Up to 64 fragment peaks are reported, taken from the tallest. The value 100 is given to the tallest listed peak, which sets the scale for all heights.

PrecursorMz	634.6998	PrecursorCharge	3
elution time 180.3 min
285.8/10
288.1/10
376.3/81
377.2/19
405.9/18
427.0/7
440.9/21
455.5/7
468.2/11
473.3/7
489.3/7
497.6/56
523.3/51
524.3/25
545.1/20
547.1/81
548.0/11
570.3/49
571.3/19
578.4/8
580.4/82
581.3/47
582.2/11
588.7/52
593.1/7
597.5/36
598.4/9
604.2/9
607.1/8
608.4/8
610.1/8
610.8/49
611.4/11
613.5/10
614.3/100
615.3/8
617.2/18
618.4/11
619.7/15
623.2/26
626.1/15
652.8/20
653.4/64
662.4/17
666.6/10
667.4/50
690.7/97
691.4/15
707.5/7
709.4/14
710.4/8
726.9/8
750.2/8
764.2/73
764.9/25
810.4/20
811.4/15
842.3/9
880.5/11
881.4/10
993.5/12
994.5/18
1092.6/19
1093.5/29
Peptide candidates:
#1 [+229.1629]-LIM[+15.9949]NYLVTEGFK[+229.1629], 99%
Modified residues: a TMT 6/10/11-plex tag on the N-terminus, oxidation on M3 and a TMT 6/10/11-plex tag on K12; Molecular formula: C83[13C]8H146N16[15N]2O23S; Mass error: +2.0 ppm; Cleavages seen: 7 of 11; Protein match: Glucose-induced degradation protein 8 homolog (GID8, Q9NWU2); Protein positions: 32-43; Taxon: Homo sapiens; Observed mass: 1901.078 Da; Residues the ladder does not order: L1-Y5
Explained peaks:
* 376.3 = y1+
* 523.3 = y2+
* 580.4 = y3+
* 709.4 = y4+
* 810.4 = y5+
* 405.9 = y5++
* 455.5 = y6++
* 880.5 = b5+
* 993.5 = b6+
* 497.6 = b6++
* 1092.6 = b7+
* 547.1 = b7++
* 597.5 = b8++
* 690.7 = b10++
* 764.2 = b11++
* 377.2 = y1+ iso1
* 710.4 = y4+ iso1

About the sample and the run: Sample from Homo sapiens. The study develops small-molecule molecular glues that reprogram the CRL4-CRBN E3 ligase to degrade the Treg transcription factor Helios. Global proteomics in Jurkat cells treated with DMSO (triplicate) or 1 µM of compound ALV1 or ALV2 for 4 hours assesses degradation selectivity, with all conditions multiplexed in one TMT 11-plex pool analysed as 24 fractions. Recorded for this sample: run type: fraction series; strain: Jurkat; material: cells; health: T-cell acute lymphoblastic leukemia cell line; time: 4 hours; tmt channels: vehicle (DMSO) x3, ALV1 1 µM, ALV2 1 µM; fraction: 4. Cleavage enzyme: trypsin. Instrument: Orbitrap Fusion Lumos (fragmentation by CID). Expect fragment mass errors of up to 0.5 m/z.